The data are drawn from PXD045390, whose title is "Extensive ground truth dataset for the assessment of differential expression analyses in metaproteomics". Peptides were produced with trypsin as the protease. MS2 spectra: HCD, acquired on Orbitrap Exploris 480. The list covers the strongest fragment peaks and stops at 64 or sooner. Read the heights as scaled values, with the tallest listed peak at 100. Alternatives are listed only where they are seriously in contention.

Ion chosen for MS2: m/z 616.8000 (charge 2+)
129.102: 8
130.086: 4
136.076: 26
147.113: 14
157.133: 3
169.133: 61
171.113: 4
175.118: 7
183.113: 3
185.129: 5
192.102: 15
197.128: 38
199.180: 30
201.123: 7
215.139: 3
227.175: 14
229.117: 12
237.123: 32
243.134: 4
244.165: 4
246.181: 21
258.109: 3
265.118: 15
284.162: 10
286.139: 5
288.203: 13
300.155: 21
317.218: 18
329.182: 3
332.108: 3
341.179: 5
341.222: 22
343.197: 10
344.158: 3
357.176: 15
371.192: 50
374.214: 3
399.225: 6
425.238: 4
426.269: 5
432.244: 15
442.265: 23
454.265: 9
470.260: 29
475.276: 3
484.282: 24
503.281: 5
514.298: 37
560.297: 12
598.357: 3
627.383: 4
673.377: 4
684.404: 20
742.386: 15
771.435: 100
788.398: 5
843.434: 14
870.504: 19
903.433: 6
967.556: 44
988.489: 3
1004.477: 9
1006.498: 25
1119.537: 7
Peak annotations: {"y(1) +R": 175.118, "y(3) +QA": 374.214, "y(4) +W": 560.297, "y(5) +I": 673.377, "y(6) +D": 788.398, "y(7) +D": 903.433, "y(8) +T": 1004.477, "b(2) +LD": 229.117, "a(2)": 201.123}
Best match: LDTDDIWQAR (highly likely, 90%)
PTMs: none
Calculated mass: 1231.5833 Da
Precursor error: +1.7 ppm
Share of listed intensity explained: 7%
Backbone bonds with an ion: 7 of 9
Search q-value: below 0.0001
Probable co-eluting peptide: YTPVSGIPELR [z=2] - b(2) 265.118, y(2) 288.203, y(4) 514.298, y(5) 627.383, y(6) 684.404, y(7) 771.435, y(8) 870.504, y(9) 967.556